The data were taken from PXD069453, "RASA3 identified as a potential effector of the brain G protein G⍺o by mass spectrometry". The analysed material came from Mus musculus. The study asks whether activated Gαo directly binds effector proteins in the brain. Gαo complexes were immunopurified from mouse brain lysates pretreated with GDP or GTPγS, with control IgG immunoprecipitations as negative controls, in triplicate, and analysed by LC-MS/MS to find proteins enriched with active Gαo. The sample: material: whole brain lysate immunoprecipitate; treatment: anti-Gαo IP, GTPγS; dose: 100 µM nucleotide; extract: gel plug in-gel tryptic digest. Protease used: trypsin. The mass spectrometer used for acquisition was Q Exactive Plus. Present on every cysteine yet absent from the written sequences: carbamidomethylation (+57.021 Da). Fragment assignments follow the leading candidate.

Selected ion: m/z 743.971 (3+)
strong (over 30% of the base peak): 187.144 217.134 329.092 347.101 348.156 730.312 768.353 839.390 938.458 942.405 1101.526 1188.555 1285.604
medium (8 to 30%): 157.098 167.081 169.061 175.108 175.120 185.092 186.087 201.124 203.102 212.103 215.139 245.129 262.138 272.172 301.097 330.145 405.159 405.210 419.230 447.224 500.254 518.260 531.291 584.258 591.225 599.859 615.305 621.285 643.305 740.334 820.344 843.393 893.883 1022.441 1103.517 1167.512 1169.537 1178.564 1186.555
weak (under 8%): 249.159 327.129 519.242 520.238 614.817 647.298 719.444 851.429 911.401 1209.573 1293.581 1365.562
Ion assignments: 169.061 [b2-H2O] | 262.138 [y2] | 329.092 [b3-H2O] | 347.101 [b3] | 405.159 [int. CPF] | 519.242 [y4] | 591.225 [b5] | 647.298 [y10 2+] | 740.334 [y12 2+] | 820.344 [y13 2+] | 893.883 [y14 2+] | 942.405 [y15 2+] | 1022.441 [y16 2+] | 1178.564 [y9] | 1293.581 [y10]
Candidate: EGCPFCADDRPCFVQEDK
Match confidence: firm, 99%
Modifications: only the fixed ones | Chemical formula: C92H136N26O33S3 | Monoisotopic mass: 2228.8925 Da | Share of listed intensity explained: 21% | From protein: Metabotropic glycine receptor (Gpr158, Q8C419) | Protein's organism: Mus musculus | Observed mass: 2228.891 Da